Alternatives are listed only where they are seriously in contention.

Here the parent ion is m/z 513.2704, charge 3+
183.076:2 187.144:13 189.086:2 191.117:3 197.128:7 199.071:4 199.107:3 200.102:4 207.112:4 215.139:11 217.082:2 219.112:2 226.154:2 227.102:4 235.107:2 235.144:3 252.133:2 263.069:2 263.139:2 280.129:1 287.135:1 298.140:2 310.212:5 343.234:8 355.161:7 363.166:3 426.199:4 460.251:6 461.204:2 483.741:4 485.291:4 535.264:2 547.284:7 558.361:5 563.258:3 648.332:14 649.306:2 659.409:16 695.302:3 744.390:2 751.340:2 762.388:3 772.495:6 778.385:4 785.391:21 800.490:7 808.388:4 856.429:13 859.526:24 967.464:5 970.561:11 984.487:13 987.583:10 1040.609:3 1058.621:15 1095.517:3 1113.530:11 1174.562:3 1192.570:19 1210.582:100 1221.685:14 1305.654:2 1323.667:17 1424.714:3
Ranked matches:
1. LTIPEQAHTSPTSR | 0.99
Calculated mass: 1536.7896 Da
Error: -0.2 ppm
Cleavages seen: 10 of 13
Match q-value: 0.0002
Protein: Serine/threonine-protein kinase KIN2 (KIN2, P13186)
Protein positions: 600-613
Protein's organism: Saccharomyces cerevisiae
Assignments:
460.251: y4
547.284: y5 +S
648.332: y6 +T
785.391: y7 +H
856.429: y8 +A
984.487: y9 +Q
1113.530: y10 +E
1210.582: y11 +P
1323.667: y12 +I
1424.714: y13 +T
215.139: b2 +LT
967.464: y9-NH3
483.741: y9-H2O++
1095.517: y10-H2O
1192.570: y11-H2O
1305.654: y12-H2O
197.128: b2-H2O
310.212: b3-H2O
187.144: a2
189.086: int TS
199.107: int PT
200.102: int QA
227.102: int PE
355.161: int PEQ
426.199: int PEQA
563.258: int PEQAH

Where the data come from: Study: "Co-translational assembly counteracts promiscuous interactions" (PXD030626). Material from Saccharomyces cerevisiae was analysed. The sample: material: affinity pull-down eluate. Peptides were produced with trypsin as the protease. These spectra were measured on Orbitrap Fusion Lumos. Processing: isotope clusters collapsed and converted to charge 1; other peaks left as measured.